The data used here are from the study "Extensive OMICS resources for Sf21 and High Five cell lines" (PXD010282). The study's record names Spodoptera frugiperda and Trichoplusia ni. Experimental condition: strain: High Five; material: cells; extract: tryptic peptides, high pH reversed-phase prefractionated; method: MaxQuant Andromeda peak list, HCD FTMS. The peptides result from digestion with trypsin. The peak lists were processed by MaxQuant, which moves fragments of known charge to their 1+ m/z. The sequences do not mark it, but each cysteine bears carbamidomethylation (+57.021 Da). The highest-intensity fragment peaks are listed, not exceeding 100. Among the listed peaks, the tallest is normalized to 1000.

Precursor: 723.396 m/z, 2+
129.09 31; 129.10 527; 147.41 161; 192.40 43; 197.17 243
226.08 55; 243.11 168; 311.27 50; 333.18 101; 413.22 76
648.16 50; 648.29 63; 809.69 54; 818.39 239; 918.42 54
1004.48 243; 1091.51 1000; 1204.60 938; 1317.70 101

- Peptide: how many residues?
  It has 14 residues.

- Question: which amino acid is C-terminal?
  K, lysine.

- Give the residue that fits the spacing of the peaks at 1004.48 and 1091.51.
  The difference is 87.03, which corresponds to serine (S), residue mass 87.03.

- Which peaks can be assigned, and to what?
  129.10 y1-18
333.18 y3
648.29 y6
818.39 y8
1004.48 y10
1091.51 y11
1204.60 y12
1317.70 y13

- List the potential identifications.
  KILSSVGIEADGEK - 0.99

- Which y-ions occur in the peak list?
  y3, y6, y8, y10, y11, y12 and y13.

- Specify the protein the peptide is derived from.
  Large ribosomal subunit protein P2 (LOC118274965, Q8WQJ0, Spodoptera frugiperda), residues 25 to 38; it is shared, with other genes numbering 1.